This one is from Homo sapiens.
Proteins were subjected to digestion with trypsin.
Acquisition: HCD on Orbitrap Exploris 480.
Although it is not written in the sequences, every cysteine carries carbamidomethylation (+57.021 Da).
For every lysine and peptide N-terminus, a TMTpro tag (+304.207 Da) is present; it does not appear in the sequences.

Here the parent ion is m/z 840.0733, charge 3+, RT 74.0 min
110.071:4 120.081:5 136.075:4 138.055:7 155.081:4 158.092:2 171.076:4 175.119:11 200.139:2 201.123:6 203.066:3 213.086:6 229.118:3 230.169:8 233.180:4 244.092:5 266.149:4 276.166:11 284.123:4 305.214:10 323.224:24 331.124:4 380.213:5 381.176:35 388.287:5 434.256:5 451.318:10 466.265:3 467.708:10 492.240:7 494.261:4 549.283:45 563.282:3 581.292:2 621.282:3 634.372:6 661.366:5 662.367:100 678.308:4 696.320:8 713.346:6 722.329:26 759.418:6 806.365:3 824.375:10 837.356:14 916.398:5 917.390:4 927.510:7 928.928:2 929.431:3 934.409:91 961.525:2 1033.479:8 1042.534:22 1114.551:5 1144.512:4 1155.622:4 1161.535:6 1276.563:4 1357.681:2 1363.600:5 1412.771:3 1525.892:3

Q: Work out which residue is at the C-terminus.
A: It is arginine (R).

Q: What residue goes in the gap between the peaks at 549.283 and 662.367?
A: That is a gap of 113.084, so it matches leucine or isoleucine (L/I) (residue mass 113.084).

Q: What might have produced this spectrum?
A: EDIPPADLSDQVPDTESETR [confident, 99%]

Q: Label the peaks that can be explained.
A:
* 175.12 = y1
* 276.17 = y2
* 492.24 = y4
* 621.28 = y5
* 722.33 = y6
* 837.36 = y7
* 934.41 = y8
* 467.71 = y8 2+
* 1033.48 = y9
* 1161.54 = y10
* 1276.56 = y11
* 1363.60 = y12
* 928.93 = y17 2+
* 434.26 = b1
* 549.28 = b2
* 662.37 = b3
* 759.42 = b4
* 927.51 = b6
* 1042.53 = b7
* 1155.62 = b8
* 1357.68 = b10
* 158.09 = y1-NH3
* 916.40 = y8-H2O
* 917.39 = y8-NH3
* 1144.51 = y10-NH3
* 634.37 = a3
* 201.12 = internal LS
* 203.07 = internal SD
* 213.09 = internal PD
* 229.12 = internal DI
* 244.09 = internal DQ
* 266.15 = internal PPA
* 284.12 = internal PAD
* 331.12 = internal SDQ
* 381.18 = internal PPAD
* 494.26 = internal PPADL
* 581.29 = internal PPADLS
* 305.21 = intact tag
* 929.43 = y17 2+ iso1